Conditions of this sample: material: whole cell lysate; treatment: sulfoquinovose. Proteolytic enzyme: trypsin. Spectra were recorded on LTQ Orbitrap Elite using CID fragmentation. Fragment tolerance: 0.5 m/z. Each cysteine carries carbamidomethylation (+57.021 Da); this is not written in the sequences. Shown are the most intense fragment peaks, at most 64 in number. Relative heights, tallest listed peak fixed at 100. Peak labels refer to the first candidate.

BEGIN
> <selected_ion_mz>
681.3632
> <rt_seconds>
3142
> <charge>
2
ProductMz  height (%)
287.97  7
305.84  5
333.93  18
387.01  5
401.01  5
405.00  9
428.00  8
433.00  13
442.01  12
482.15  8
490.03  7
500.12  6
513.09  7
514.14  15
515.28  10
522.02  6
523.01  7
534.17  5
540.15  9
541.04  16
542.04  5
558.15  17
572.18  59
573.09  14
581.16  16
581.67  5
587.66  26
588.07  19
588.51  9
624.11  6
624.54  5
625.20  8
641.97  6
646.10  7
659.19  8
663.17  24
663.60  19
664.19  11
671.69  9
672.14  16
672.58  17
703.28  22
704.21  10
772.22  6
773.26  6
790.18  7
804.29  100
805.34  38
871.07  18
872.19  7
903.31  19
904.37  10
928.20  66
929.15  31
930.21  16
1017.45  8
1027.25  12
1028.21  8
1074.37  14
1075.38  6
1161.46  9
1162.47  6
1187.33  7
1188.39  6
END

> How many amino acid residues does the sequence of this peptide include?
Number of residues: 13.

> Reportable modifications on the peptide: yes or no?
No reportable modification.

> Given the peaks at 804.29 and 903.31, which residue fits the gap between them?
With a residue mass of 99.07, valine (V) matches the gap of 99.02.

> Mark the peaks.
y3 +IIR (401.01), y5 +GN (572.18), y6 +M (703.28), y7 +T (804.29), y8 +V (903.31), y9 +N (1017.45), y11 +SG (1161.46), y11++ (581.16), y12++ +S (625.20), b6 (558.15), b7 +T (659.19), b8 +M (790.18), b12 (1187.33), y9-H2O++ (500.12), b5-NH3 (442.01), b6-H2O (540.15), b6-NH3 (541.04), b8-H2O (772.22), b8-NH3 (773.26), b11 or y10 (1074.37), prec-H2O++ (672.14), b6-NH3 iso1 (542.04), y5 iso1 (573.09), y6 iso1 (704.21), y7 iso1 (805.34), y8 iso1 (904.37), y11 iso1 (1162.47), b12 iso1 (1188.39)

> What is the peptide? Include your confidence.
- LSSGNVTMGNIIR	0.99

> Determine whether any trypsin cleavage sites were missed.
The peptide contains none.

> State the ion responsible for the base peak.
m/z 804.29 = y7; the last 7 residues (TMGNIIR), charge 1+.